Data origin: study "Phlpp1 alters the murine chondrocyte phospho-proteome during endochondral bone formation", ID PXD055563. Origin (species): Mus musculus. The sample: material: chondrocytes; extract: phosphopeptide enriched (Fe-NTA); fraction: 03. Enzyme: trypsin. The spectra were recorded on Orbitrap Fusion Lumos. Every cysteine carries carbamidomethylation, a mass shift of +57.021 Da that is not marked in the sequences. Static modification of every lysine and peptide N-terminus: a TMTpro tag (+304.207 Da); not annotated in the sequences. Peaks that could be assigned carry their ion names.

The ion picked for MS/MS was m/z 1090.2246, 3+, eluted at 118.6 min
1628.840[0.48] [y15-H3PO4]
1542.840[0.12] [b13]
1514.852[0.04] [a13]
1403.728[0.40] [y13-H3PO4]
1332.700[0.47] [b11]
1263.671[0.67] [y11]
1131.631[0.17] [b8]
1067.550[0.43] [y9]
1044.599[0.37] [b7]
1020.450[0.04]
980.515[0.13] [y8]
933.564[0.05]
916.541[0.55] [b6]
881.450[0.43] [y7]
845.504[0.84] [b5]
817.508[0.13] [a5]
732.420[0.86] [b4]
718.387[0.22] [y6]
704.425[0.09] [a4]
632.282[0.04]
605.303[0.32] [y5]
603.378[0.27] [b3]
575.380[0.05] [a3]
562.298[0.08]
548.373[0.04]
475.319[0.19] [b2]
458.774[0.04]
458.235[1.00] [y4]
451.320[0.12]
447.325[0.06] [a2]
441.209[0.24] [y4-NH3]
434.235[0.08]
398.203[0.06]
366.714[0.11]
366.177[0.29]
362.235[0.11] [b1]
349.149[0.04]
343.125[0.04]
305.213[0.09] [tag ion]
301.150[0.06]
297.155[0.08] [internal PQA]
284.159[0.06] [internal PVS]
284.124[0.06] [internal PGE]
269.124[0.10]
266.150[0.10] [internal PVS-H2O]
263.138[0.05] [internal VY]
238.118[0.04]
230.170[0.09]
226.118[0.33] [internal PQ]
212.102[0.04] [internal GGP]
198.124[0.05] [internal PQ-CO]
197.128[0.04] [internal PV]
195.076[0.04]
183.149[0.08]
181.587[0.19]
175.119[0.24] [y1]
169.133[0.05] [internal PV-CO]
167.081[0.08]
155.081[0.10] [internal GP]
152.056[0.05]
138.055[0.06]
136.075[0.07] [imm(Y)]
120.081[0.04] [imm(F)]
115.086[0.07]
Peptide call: GLQELAQSSGGPLPQAS(ph)PVSVYLFPGER, high, 99%
Modifications: phosphorylation on S17 | Elemental formula: C137[13C]7H228N35[15N]2O47P | Precursor error: +0.6 ppm | Matched intensity: 84% | Backbone bonds with an ion: 18 of 27 | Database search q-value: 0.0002 | Protein's organism: Mus musculus | Neutral mass: 3267.652 Da